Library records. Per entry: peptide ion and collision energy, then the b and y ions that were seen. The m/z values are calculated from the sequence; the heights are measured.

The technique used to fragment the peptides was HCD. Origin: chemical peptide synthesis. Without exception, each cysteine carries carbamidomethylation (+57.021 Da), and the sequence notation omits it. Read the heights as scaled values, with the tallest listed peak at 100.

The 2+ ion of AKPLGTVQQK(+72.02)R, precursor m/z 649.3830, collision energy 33
m=175.12 h=15 y1
m=200.14 h=14 b2
m=375.24 h=9 y2
m=503.29 h=6 y3
m=549.82 h=64 y9++
m=613.86 h=8 y10++
m=631.35 h=20 y4
m=730.42 h=14 y5
m=831.47 h=10 y6
m=888.49 h=82 y7
m=1001.57 h=23 y8
m=1098.63 h=100 y9

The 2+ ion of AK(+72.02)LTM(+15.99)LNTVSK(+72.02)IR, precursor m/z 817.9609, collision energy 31
m=175.12 h=50 y1
m=272.16 h=100 b2
m=288.20 h=10 y2
m=385.24 h=27 b3
m=486.29 h=6 b4
m=488.32 h=10 y3
m=575.35 h=30 y4
m=633.33 h=5 b5
m=674.42 h=11 y5
m=682.38 h=1 y11++
m=746.41 h=6 b6
m=775.47 h=16 y6
m=782.44 h=1 y12++
m=860.45 h=6 b7
m=889.51 h=37 y7
m=961.50 h=1 b8
m=1002.59 h=38 y8
m=1149.63 h=13 y9
m=1250.68 h=19 y10
m=1363.76 h=27 y11

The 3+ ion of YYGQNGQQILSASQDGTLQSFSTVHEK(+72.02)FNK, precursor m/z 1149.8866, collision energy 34
m=261.16 h=32 y2
m=327.13 h=35 b2
m=384.16 h=19 b3
m=408.22 h=48 y3
m=487.26 h=16 y7++
m=608.34 h=33 y4
m=626.26 h=15 b5
m=737.38 h=45 y5
m=811.34 h=14 b7
m=874.44 h=100 y6
m=939.40 h=15 b8
m=973.51 h=26 y7
m=1052.48 h=13 b9
m=1063.01 h=13 y18++
m=1074.56 h=23 y8
m=1142.05 h=43 y20++
m=1161.59 h=59 y9
m=1308.66 h=39 y10
m=1395.69 h=78 y11
m=1523.75 h=37 y12
m=1636.83 h=15 y13

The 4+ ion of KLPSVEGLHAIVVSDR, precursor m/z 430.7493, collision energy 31
m=175.12 h=97 y1
m=238.63 h=8 y4++
m=242.19 h=10 b2
m=288.16 h=2 y5++
m=290.15 h=20 y2
m=339.24 h=3 b3
m=377.18 h=100 y3
m=399.22 h=39 y11+++
m=415.58 h=9 b12+++
m=426.27 h=35 b4
m=432.24 h=61 y12+++
m=448.75 h=16 y8++
m=476.25 h=73 y4
m=481.28 h=3 b9++
m=505.29 h=12 y9++
m=516.80 h=33 b10++
m=525.34 h=12 b5
m=533.80 h=7 y10++
m=573.34 h=13 b11++
m=575.31 h=32 y5
m=598.33 h=28 y11++
m=622.87 h=30 b12++
m=647.86 h=2 y12++
m=672.41 h=6 b13++
m=688.40 h=24 y6
m=759.44 h=22 y7
m=1032.58 h=2 b10
m=1244.74 h=2 b12

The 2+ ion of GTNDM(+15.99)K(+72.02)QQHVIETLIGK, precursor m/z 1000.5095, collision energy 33
m=147.11 h=28 y1
m=204.13 h=100 y2
m=317.22 h=75 y3
m=430.30 h=20 y4
m=531.35 h=30 y5
m=564.74 h=12 b9++
m=660.39 h=15 y6
m=773.48 h=16 y7
m=1009.60 h=20 y9
m=1227.54 h=12 b10
m=1340.63 h=12 b11

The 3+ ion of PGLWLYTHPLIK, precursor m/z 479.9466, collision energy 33
m=147.11 h=63 y1
m=155.08 h=67 b2
m=260.20 h=37 y2
m=268.17 h=49 b3
m=304.20 h=6 y5++
m=436.26 h=7 y7++
m=454.24 h=25 b4
m=470.33 h=100 y4
m=484.75 h=10 b8++
m=567.33 h=29 b5
m=607.39 h=12 y5
m=708.44 h=25 y6
m=871.50 h=49 y7
m=968.50 h=8 b8
m=984.59 h=27 y8
m=1170.67 h=7 y9

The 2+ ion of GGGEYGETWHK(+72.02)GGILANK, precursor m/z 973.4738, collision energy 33
m=115.05 h=7 b2
m=147.11 h=38 y1
m=172.07 h=16 b3
m=261.16 h=100 y2
m=301.11 h=41 b4
m=332.19 h=75 y3
m=445.28 h=50 y4
m=464.18 h=16 b5
m=521.20 h=7 b6
m=615.38 h=18 y6
m=672.40 h=52 y7
m=694.80 h=8 b13++
m=741.89 h=8 y13++
m=751.29 h=6 b8
m=823.42 h=18 y14++
m=872.52 h=57 y8
m=937.37 h=8 b9
m=1009.58 h=61 y9
m=1074.43 h=36 b10
m=1195.66 h=25 y10
m=1274.54 h=34 b11
m=1296.71 h=30 y11
m=1331.57 h=9 b12
m=1388.59 h=32 b13
m=1425.75 h=10 y12
m=1482.77 h=23 y13
m=1501.67 h=40 b14
m=1614.75 h=22 b15
m=1645.83 h=8 y14
m=1685.79 h=23 b16

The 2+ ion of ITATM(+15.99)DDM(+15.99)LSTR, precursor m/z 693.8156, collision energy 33
m=175.12 h=35 y1
m=215.14 h=41 b2
m=276.17 h=13 y2
m=286.18 h=3 b3
m=363.20 h=57 y3
m=387.22 h=6 b4
m=427.19 h=4 y7++
m=476.28 h=27 y4
m=500.71 h=22 y8++
m=551.23 h=43 y9++
m=586.75 h=9 y10++
m=623.32 h=27 y5
m=637.27 h=5 y11++
m=738.35 h=42 y6
m=853.37 h=100 y7
m=1000.41 h=52 y8
m=1024.43 h=14 b9
m=1101.46 h=39 y9
m=1111.46 h=4 b10
m=1172.49 h=55 y10
m=1273.54 h=17 y11

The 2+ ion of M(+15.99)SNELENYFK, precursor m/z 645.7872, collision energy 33
m=147.11 h=100 y1
m=235.07 h=40 b2
m=294.18 h=47 y2
m=349.12 h=12 b3
m=457.24 h=23 y3
m=478.16 h=17 b4
m=571.29 h=40 y4
m=700.33 h=62 y5
m=813.41 h=57 y6
m=942.46 h=38 y7
m=1056.50 h=36 y8
m=1143.53 h=18 y9

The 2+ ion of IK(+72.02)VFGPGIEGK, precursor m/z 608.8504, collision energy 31
m=147.11 h=74 y1
m=204.13 h=15 y2
m=314.21 h=100 b2
m=333.18 h=25 y3
m=413.28 h=34 b3
m=446.26 h=1 y4
m=503.28 h=3 y5
m=507.29 h=12 b9++
m=552.31 h=23 y10++
m=560.34 h=6 b4
m=600.34 h=33 y6
m=617.37 h=4 b5
m=657.36 h=21 y7
m=771.44 h=3 b7
m=804.43 h=87 y8
m=903.49 h=69 y9
m=1103.61 h=17 y10

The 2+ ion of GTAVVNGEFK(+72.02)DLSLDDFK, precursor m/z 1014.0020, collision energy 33
m=147.11 h=25 y1
m=159.08 h=8 b2
m=230.11 h=79 b3
m=294.18 h=69 y2
m=329.18 h=100 b4
m=409.21 h=26 y3
m=428.25 h=16 b5
m=524.24 h=43 y4
m=637.32 h=40 y5
m=724.35 h=100 y6
m=837.44 h=64 y7
m=952.46 h=89 y8
m=1152.58 h=52 y9
m=1299.65 h=54 y10
m=1428.69 h=10 y11
m=1485.71 h=59 y12

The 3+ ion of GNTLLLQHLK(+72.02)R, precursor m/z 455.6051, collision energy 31
m=172.07 h=40 b2
m=175.12 h=37 y1
m=273.12 h=13 b3
m=313.19 h=32 y4++
m=375.24 h=23 y2
m=377.22 h=13 y5++
m=386.20 h=2 b4
m=433.76 h=53 y6++
m=439.25 h=10 b8++
m=488.32 h=35 y3
m=490.31 h=100 y7++
m=495.79 h=4 b9++
m=546.85 h=54 y8++
m=597.37 h=24 y9++
m=625.38 h=69 y4
m=753.44 h=52 y5
m=866.52 h=22 y6
m=979.60 h=11 y7

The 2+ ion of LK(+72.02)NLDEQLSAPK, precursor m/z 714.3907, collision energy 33
m=147.11 h=17 y1
m=244.17 h=61 y2
m=314.21 h=60 b2
m=315.20 h=19 y3
m=322.19 h=2 y6++
m=402.23 h=32 y4
m=428.25 h=28 b3
m=457.23 h=1 b7++
m=515.32 h=12 y5
m=541.33 h=5 b4
m=643.38 h=12 y6
m=656.36 h=2 b5
m=657.85 h=4 y11++
m=772.42 h=19 y7
m=887.45 h=39 y8
m=913.46 h=3 b7
m=1000.53 h=32 y9
m=1114.57 h=100 y10
m=1314.69 h=6 y11

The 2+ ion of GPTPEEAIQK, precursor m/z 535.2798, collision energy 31
m=147.11 h=22 y1
m=155.08 h=68 b2
m=256.13 h=43 b3
m=275.17 h=10 y2
m=353.18 h=1 b4
m=388.26 h=4 y3
m=407.72 h=58 y7++
m=458.24 h=5 y8++
m=459.29 h=9 y4
m=482.22 h=3 b5
m=506.77 h=2 y9++
m=588.34 h=18 y5
m=611.27 h=2 b6
m=682.30 h=4 b7
m=717.38 h=14 y6
m=795.39 h=1 b8
m=814.43 h=100 y7
m=915.48 h=18 y8
m=923.45 h=1 b9